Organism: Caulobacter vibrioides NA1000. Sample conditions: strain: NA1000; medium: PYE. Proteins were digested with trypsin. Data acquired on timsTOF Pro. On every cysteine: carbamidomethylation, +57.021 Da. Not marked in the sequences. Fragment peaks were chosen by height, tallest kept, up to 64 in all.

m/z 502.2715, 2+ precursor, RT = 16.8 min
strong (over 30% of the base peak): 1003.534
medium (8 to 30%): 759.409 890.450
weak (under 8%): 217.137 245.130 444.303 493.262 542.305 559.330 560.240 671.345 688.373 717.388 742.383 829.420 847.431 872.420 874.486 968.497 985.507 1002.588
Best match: LMAEDIRR, secure, 99%
Modified residues: none | Elemental formula: C41H74N14O13S | Intensity explained: 89% | Cleavages seen: 6 of 7 | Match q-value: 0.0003 | Source protein: Ribose-phosphate pyrophosphokinase (prs, B8GZV1) | Protein positions: 147-154 | Precursor neutral mass: 1002.528 Da
Peak identities: 217.137 (a2), 245.130 (b2), 444.303 (y3), 493.262 (parent-H2O++), 542.305 (y4-NH3), 559.330 (y4), 560.240 (b5), 671.345 (y5-NH3), 688.373 (y5), 742.383 (y6-NH3), 759.409 (y6), 829.420 (b7), 890.450 (y7), 1003.534 (parent)